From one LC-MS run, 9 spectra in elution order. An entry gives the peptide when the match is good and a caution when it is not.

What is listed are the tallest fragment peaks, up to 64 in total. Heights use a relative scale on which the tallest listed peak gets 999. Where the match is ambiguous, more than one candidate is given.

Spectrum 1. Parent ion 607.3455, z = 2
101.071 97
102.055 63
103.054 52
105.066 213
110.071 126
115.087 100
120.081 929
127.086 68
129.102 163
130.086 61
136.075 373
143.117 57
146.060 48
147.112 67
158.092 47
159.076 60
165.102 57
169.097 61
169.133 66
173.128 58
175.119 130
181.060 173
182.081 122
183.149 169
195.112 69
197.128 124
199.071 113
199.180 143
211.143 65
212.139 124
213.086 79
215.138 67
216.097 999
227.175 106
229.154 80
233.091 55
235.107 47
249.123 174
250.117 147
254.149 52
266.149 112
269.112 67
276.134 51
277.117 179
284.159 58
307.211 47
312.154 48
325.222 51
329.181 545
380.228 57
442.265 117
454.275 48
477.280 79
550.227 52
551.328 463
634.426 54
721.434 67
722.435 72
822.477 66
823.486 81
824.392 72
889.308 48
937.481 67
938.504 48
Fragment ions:
136.075 imm(Y)
182.081 y1
269.112 y2
634.426 b6
325.222 b3
307.211 b3-H2O
Sequences that fit:
* KPVPVLPDVSY [0.55]

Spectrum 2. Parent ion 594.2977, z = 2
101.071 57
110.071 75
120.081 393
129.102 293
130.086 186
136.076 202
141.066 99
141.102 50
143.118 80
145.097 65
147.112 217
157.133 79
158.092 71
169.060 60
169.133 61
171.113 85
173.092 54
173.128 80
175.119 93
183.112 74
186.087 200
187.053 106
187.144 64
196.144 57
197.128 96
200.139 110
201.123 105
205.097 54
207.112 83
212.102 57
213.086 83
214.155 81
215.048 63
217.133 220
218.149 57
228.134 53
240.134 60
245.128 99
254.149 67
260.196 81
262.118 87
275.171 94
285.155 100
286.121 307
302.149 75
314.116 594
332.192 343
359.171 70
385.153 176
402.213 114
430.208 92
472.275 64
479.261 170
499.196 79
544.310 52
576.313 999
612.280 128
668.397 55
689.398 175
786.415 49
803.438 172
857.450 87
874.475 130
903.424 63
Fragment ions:
576.313 y6
314.116 b3
120.081 imm(F)
332.192 y4
286.121 a3
129.102 y1-H2O
217.133 int PF-CO
147.112 y1
186.087 int AN
130.086 y1-NH3
385.153 b4
689.398 y7
803.438 y8
479.261 y5
874.475 y9
612.280 b6
200.139 y2-H2O
187.053 a2
201.123 y2-NH3
285.155 int VAN
245.128 int PF
275.171 y3
430.208 int PFGGA
857.450 y9-NH3
262.118 int FGG
171.113 int AV
143.118 int AV-CO
499.196 b5
302.149 int PFG
158.092 int AN-CO
359.171 int PFGG
215.048 b2
218.149 y2
205.097 int FG
228.134 int NI
786.415 y8-NH3
Sequences that fit:
* C[+39.9949]AVANIPFGGAK [0.75]

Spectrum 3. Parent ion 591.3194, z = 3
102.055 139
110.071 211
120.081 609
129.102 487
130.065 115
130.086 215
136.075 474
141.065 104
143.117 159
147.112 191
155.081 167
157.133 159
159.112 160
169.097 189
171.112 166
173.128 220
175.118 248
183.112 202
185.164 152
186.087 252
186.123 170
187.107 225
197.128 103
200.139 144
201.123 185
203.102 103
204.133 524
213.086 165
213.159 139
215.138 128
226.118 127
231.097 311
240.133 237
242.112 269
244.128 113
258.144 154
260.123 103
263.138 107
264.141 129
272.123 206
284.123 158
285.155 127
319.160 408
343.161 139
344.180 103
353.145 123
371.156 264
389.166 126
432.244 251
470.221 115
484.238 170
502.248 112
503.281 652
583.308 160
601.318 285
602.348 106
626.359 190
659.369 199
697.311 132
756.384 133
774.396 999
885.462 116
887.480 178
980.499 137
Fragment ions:
774.396 y8
503.281 y5
204.133 y2
129.102 y1-H2O
319.160 y3
231.097 int TE
601.318 b6
242.112 int SAT-H2O
186.087 int AN
432.244 y4
240.133 b3-H2O
187.107 b2
130.086 y1-NH3
272.123 int N[+0.9840]GV
659.369 y7
147.112 y1
169.097 b2-H2O
887.480 y9
186.123 y2-H2O
171.112 int VA
213.086 int TE-H2O
159.112 a2
583.308 b6-H2O
143.117 int VA-CO
258.144 b3
185.164 int IV-CO
343.161 int NLN[+0.9840]
213.159 int IV
102.055 imm(E)
756.384 y8-H2O
285.155 int VAN
389.166 int SATE
885.462 b9
470.221 b5-H2O
602.348 y6
203.102 int TE-CO
260.123 int SAT
344.180 int TEI
Sequences that fit:
* VSATEIVANLN[+0.9840]GVALDGK [0.99]

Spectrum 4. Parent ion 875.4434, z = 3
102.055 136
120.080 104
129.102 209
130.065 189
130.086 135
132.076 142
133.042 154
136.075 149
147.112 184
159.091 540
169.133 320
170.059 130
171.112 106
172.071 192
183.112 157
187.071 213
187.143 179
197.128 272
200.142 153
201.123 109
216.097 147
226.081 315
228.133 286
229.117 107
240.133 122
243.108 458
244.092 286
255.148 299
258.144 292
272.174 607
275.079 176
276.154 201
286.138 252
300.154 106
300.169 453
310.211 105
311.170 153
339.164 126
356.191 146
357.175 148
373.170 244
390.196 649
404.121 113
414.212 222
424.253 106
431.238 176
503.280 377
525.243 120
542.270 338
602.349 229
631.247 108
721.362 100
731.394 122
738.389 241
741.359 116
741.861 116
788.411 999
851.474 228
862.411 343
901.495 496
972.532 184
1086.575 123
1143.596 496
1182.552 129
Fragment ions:
788.411 y7
390.196 y3
272.174 a2
159.091 imm(W)
901.495 y8
1143.596 y11
243.108 int NQ
300.169 b2
503.280 y4
542.270 b4
169.133 int PV-CO
226.081 int NE-H2O
258.144 y2-H2O
244.092 int NE
228.133 int LN
197.128 int PV
286.138 int GEV
373.170 y3-NH3
738.389 b6
602.349 y5
851.474 b7
414.212 b3
187.071 int GE
129.102 y1-H2O
276.154 y2
172.071 int GN
972.532 y9
147.112 y1
275.079 int C[+57.0215]N
133.042 imm(C(cam))
357.175 int LNE
216.097 int NE-CO
356.191 int LNQ
102.055 imm(E)
130.086 y1-NH3
339.164 int LNE-H2O
1086.575 y10
731.394 y6
525.243 b4-NH3
404.121 int NEC[+57.0215]
201.123 int EV-CO
229.117 int EV
171.112 int IG
300.154 int LGE
424.253 int PVLN
310.211 int PVL
721.362 b6-NH3
Sequences that fit:
* WLNQPVLNEC[+57.0215]NIGNALGEVINEK [0.99]

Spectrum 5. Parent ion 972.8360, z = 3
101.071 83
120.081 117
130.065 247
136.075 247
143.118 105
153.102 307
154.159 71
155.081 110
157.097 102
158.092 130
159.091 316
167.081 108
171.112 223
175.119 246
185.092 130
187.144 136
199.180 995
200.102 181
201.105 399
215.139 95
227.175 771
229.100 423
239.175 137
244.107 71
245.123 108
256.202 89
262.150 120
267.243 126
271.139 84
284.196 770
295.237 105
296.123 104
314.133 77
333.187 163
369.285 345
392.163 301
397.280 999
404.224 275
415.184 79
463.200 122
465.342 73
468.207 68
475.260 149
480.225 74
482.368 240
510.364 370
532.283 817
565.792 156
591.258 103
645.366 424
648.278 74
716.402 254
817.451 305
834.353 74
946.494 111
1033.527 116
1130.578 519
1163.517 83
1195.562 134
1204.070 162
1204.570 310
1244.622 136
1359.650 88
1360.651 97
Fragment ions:
397.280 b4
199.180 a2
532.283 y6
227.175 b2
284.196 int IIG
1130.578 y12
645.366 y7
229.100 int PM
201.105 int PM-CO
510.364 b5
369.285 a4
159.091 imm(W)
1204.570 y23²⁺+i
817.451 y9
392.163 int PMY
404.224 y4
716.402 y8
136.075 imm(Y)
175.119 y1
482.368 a5
171.112 int IG
200.102 int AQ
333.187 y3
1204.070 y23²⁺
565.792 y12²⁺
475.260 y5
1244.622 y13
187.144 int TL-CO
1195.562 y23-NH3²⁺
158.092 y1-NH3
185.092 int PS
463.200 int PMYA
262.150 y2
1033.527 y11
946.494 y10
245.123 y2-NH3
167.081 int PS-H2O
143.118 int IG-CO
296.123 int PSE-H2O
591.258 int PMYAQ
157.097 int PS-CO
1360.651 y14+i
215.139 int TL
1359.650 y14
271.139 int GAAA
101.071 imm(Q)
415.184 int PSET
314.133 int PSE
648.278 int PMYAQG
244.107 int GW
Sequences that fit:
* IIIGIPMYAQGWTLDNPSETAIGAAASR [0.99]

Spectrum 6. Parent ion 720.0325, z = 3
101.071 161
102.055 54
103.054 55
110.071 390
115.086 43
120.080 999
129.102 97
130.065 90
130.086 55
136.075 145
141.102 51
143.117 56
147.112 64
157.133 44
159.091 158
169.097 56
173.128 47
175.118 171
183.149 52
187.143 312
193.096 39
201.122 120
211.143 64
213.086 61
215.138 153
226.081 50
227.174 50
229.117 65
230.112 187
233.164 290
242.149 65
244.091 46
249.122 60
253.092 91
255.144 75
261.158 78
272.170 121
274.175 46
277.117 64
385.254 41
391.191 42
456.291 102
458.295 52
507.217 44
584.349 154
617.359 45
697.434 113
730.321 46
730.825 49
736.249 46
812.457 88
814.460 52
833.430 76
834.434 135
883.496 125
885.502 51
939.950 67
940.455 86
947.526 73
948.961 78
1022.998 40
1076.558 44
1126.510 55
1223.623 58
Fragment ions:
120.080 imm(F)
110.071 imm(H)
233.164 a2
175.118 y1
101.071 imm(Q)
584.349 y5
883.496 y8
272.170 y2
201.122 int DL-CO
697.434 y6
456.291 y4
253.092 int HD
812.457 y7
940.455 y16-NH3²⁺+i
261.158 b2
255.144 y2-NH3
939.950 y16-NH3²⁺
229.117 int DL
242.149 int LQ
211.143 int LP
1126.510 b9
102.055 imm(E)
183.149 int LP-CO
730.825 b12²⁺+i
730.321 b12²⁺
244.091 int QD
507.217 b8²⁺
385.254 y3
Sequences that fit:
* LFQDEQHDLFADLQALPR with an M+2 precursor [0.99]

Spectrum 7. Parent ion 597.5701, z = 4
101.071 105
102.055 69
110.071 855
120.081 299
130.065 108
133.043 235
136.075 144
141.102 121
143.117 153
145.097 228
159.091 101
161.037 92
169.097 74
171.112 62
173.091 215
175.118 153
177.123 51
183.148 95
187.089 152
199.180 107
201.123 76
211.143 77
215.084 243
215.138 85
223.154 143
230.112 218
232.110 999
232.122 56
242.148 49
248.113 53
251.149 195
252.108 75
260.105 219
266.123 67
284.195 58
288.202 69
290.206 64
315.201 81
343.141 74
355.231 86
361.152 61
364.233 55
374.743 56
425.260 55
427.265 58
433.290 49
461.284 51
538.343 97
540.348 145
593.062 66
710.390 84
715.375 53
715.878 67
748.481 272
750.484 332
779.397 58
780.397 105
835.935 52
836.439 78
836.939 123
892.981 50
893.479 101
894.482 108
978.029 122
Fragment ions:
232.110 a2
110.071 imm(H)
748.481 y6
133.043 a1
260.105 b2
230.112 int TAG
175.118 y1
836.939 y14²⁺+2i
159.091 imm(W)
538.343 y4
355.231 int AGLL
836.439 y14²⁺+i
343.141 b3-H2O
102.055 imm(E)
288.202 y2
266.123 int GAH
361.152 b3
284.195 int GLL
779.397 y13²⁺
374.743 y6²⁺
364.233 int LLH
425.260 y3
715.375 b7
835.935 y14²⁺
461.284 int PLLH
242.148 int AGL
Sequences that fit:
* C[+57.0215]VTAGLLLEGAHNWDPLLHIR with an M+2 precursor [0.90]

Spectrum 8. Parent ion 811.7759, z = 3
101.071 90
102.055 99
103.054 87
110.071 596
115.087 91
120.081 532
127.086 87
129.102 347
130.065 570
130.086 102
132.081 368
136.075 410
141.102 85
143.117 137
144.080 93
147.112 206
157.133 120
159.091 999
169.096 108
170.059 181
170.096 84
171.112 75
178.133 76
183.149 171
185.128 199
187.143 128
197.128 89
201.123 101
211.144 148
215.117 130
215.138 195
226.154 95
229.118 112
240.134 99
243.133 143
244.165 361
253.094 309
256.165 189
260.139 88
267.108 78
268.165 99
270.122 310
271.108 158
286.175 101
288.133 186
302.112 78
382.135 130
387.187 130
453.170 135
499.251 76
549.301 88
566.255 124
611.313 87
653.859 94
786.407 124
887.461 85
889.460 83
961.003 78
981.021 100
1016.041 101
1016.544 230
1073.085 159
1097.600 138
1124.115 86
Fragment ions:
159.091 imm(W)
110.071 imm(H)
244.165 y2
129.102 y1-H2O
270.122 b2-H2O
1016.544 y19²⁺+i
147.112 y1
256.165 int LAA
288.133 b2
1097.600 y10
453.170 int AEHD
382.135 int EHD
387.187 int TGLD
786.407 y7
130.086 y1-NH3
1016.041 y19²⁺
286.175 int TLA
268.165 int TLA-H2O
102.055 imm(E)
226.154 y2-H2O
260.139 a2
549.301 y10²⁺
611.313 b11²⁺
887.461 y8
Sequences that fit:
* WTLAALLAEHDLPITGLDWAPK with an M+2 precursor [0.90]

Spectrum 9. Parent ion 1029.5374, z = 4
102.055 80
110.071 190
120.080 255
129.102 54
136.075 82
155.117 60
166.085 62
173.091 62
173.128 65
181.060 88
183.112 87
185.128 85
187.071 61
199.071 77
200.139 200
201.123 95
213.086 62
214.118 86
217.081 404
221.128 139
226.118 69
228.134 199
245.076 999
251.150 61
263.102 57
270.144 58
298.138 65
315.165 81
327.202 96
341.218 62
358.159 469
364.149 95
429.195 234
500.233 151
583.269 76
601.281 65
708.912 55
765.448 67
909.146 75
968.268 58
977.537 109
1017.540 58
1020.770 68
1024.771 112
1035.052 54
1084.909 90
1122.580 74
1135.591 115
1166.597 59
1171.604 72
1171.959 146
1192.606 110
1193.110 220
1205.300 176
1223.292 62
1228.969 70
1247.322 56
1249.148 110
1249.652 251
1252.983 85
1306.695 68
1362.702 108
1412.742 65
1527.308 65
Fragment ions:
245.076 b2
358.159 b3
217.081 a2
120.080 imm(F)
1249.652 y23²⁺+i
429.195 b4
1193.110 y22²⁺+i
200.139 int IN-CO
228.134 int IN
110.071 imm(H)
1205.300 y33³⁺
500.233 b5
1024.771 parent-NH3⁴⁺
1249.148 y23²⁺
1192.606 y22²⁺
977.537 y9
1362.702 y25²⁺
327.202 int NLV
201.123 int SI
364.149 int TFD
183.112 int SI-H2O
214.118 int VN
185.128 int LA
315.165 int SIN
102.055 imm(E)
583.269 b6-H2O
1122.580 y31³⁺
1171.604 y32³⁺
1228.969 y34³⁺
765.448 y7
173.128 int SI-CO
601.281 b6
213.086 int PD
173.091 int AT
341.218 int INL
251.150 int LH
1017.540 y28³⁺
263.102 int FD
708.912 y13²⁺
129.102 y1-H2O
Sequences that fit:
* DELAATFDSINLVNILDSNDTANLHLIGRPDLGVTFTK with an M+2 precursor [0.50]
* DELAATFDSINLVNILDSNDTAN[+0.9840]LHLIGRPDLGVTFTK with an M+1 precursor [0.35]
The 1 Da shift has two readings: isotope or deamidation.

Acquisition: Sample source (organism): Brugia malayi. Sample details: material: microfilariae; time: microfilariae; treatment: PNGase F deglycosylation in 18O water; extract: total tryptic peptides (no enrichment). Proteins were proteolysed with trypsin. The measurements used Q Exactive as the mass spectrometer and HCD for fragmentation.